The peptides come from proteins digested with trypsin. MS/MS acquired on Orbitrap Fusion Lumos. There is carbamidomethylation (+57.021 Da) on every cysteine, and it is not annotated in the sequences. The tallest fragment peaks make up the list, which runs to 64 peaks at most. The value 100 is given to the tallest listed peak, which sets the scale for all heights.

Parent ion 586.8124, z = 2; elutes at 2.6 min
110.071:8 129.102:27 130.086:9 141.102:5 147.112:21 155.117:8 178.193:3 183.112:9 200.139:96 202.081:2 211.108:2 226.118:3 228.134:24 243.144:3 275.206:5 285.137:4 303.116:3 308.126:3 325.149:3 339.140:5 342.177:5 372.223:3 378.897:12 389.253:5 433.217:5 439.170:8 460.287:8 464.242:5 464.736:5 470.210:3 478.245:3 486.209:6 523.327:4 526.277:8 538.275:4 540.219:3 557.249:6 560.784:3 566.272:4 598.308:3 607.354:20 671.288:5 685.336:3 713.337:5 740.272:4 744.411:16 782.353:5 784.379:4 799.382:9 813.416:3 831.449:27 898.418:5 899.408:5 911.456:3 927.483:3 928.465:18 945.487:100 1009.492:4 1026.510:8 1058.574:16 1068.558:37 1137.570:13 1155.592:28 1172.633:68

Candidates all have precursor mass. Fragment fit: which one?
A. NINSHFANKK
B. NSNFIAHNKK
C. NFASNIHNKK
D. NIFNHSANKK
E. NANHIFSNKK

NINSHFANKK (A).

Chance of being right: 99%
Ions assigned: 110.071 (H immonium), 129.102 (y1-H2O), 130.086 (y1-NH3), 147.112 (y1), 200.139 (a2), 202.081 (internal NS), 211.108 (b2-NH3), 228.134 (b2), 243.144 (internal NK), 275.206 (y2), 285.137 (internal HF), 325.149 (b3-NH3), 339.140 (internal NSH), 342.177 (b3), 372.223 (y3-NH3), 389.253 (y3), 460.287 (y4), 464.242 (y8-H2O++), 464.736 (y8-NH3++), 486.209 (internal NSHF), 538.275 (a5), 566.272 (b5), 607.354 (y5), 713.337 (b6), 744.411 (y6), 784.379 (b7), 831.449 (y7), 898.418 (b8), 927.483 (y8-H2O), 928.465 (y8-NH3), 945.487 (y8), 1009.492 (b9-NH3), 1026.510 (b9), 1058.574 (y9)